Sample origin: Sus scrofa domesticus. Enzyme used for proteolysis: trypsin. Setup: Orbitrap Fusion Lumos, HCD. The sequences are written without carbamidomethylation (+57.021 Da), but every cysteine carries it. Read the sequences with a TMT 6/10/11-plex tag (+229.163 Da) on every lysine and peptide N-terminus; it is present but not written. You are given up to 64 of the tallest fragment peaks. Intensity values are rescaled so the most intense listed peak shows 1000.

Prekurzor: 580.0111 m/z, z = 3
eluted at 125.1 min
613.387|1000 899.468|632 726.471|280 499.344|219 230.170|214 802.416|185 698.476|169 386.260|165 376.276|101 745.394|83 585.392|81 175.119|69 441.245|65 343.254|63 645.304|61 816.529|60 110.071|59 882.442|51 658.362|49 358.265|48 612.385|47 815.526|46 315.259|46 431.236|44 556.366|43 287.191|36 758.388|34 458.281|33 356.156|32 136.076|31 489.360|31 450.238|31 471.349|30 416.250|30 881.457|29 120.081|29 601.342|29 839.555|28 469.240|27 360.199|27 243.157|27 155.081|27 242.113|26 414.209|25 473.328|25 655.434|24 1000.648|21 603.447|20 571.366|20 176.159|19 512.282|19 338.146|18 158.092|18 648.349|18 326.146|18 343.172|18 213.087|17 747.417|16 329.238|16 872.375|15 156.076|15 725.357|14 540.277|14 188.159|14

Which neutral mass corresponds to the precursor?
1737.011 Da = 3 × (m/z − 1.00728).

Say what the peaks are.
{"155.081": "PG internal", "158.092": "y_1-NH3", "175.119": "y_1", "230.170": "tag ion", "242.113": "PGS internal", "287.191": "b_1", "343.172": "y_3-NH3", "356.156": "PGSGG internal", "358.265": "a_2", "360.199": "y_3", "386.260": "b_2", "414.209": "y_4-NH3", "431.236": "y_4", "450.238": "y_10^2+", "469.240": "PGSGGI internal", "471.349": "a_3", "499.344": "b_3", "585.392": "a_4", "601.342": "y_6", "613.387": "b_4", "658.362": "y_7", "698.476": "a_5", "726.471": "b_5", "745.394": "y_8", "802.416": "y_9", "839.555": "b_6", "881.457": "y_10-H2O", "882.442": "y_10-NH3", "899.468": "y_10"}

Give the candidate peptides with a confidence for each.
GVINIIPGSGGIAGQR
Probability correct: 99%